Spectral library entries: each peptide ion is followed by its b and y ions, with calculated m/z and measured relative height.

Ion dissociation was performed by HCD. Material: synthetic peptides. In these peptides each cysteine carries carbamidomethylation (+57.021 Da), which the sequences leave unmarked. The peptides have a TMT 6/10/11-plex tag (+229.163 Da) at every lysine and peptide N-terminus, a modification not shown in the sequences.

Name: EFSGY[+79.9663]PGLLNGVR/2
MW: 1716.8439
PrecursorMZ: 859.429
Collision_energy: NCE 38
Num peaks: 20
175.119 69 y(1)
274.187 4 y(2)
331.209 49 y(3)
359.213 100 b(1)
445.252 18 y(4)
506.281 27 b(2)
558.336 15 y(5)
593.313 15 b(3)
650.335 30 b(4)
671.420 4 y(6)
825.494 44 y(8)
893.364 47 b(5)
1047.439 20 b(7)
1068.524 5 y(9)
1125.545 8 y(10)
1160.523 14 b(8)
1212.577 15 y(11)
1273.607 4 b(9)
1359.646 17 y(12)
1543.740 10 b(12)

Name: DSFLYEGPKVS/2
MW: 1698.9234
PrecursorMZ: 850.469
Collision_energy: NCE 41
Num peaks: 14
345.197 79 b(1)
432.229 75 b(2)
562.376 5 y(3)
579.298 100 b(3)
659.429 31 y(4)
692.382 77 b(4)
716.450 52 y(5)
748.414 16 b(9)(2+)
845.493 12 y(6)
855.445 30 b(5)
984.488 27 b(6)
1008.556 12 y(7)
1041.509 11 b(7)
1121.640 4 y(8)

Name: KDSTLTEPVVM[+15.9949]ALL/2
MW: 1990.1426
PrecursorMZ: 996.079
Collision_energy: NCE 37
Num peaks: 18
245.186 5 y(2)
463.258 2 y(4)
587.428 8 b(1)
617.358 100 b(7)(2+)
665.885 88 b(8)(2+)
702.455 19 b(2)
715.419 64 b(9)(2+)
758.448 1 y(7)
764.953 25 b(10)(2+)
789.487 3 b(3)
838.471 6 b(11)(2+)
890.535 7 b(4)
1003.619 11 b(5)
1104.667 9 b(6)
1233.709 25 b(7)
1330.762 3 b(8)
1429.830 5 b(9)
1528.899 2 b(10)

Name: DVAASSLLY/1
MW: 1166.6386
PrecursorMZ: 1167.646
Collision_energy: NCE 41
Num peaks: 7
345.197 100 b(1)
444.266 54 b(2)
515.303 62 b(3)
586.340 34 b(4)
673.372 24 b(5)
724.388 5 y(7)
760.404 10 b(6)

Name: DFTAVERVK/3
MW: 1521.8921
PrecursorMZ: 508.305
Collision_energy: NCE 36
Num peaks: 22
238.176 2 y(2)(2+)
316.226 53 y(3)(2+)
345.197 32 b(1)
376.276 73 y(1)
380.748 4 y(4)(2+)
430.282 5 y(5)(2+)
465.800 8 y(6)(2+)
475.344 66 y(2)
492.266 16 b(2)
516.324 9 y(7)(2+)
524.785 45 b(7)(2+)
574.319 7 b(8)(2+)
589.858 81 y(8)(2+)
593.313 40 b(3)
631.445 3 y(3)
664.350 100 b(4)
760.488 3 y(4)
763.419 43 b(5)
859.556 3 y(5)
892.461 22 b(6)
930.593 3 y(6)
1178.709 1 y(8)